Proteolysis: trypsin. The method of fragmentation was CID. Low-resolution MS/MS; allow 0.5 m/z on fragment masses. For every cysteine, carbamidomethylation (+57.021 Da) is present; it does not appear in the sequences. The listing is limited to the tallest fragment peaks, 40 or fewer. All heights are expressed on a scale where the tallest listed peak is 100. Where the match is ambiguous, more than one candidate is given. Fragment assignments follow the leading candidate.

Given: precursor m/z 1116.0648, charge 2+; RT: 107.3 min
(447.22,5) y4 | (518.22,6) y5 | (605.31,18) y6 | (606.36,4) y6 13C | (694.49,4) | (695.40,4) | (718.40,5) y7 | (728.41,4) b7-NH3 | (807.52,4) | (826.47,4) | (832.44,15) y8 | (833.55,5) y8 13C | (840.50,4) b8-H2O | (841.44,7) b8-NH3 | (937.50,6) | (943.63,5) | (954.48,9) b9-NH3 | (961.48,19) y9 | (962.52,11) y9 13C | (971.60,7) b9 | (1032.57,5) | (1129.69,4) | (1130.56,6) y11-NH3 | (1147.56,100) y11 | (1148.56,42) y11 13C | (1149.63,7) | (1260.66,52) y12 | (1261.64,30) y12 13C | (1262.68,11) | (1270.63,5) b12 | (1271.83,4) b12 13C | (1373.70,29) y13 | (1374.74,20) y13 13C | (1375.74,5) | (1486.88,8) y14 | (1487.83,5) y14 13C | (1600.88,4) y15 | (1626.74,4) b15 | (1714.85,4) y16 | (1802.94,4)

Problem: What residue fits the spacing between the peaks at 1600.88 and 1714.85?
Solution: The peaks are 113.97 apart, matching asparagine (N) with residue mass 114.04.

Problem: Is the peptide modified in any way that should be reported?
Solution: Modifications to report: none.

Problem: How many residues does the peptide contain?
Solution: Residues: 21.

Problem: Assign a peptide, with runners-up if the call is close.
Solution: LQSTSNNLLIADENLSAANSR
Posterior probability: 0.99

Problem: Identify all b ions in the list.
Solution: b9, b12 and b15.

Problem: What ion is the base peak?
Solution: The peak at m/z 1147.56 is assigned to y11, which represents the last 11 residues (ADENLSAANSR), charge 1+.

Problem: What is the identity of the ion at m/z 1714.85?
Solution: Assignment for m/z 1714.85: y16, i.e. the last 16 residues (NNLLIADENLSAANSR), charge 1+.

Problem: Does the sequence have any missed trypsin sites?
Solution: Count: 0.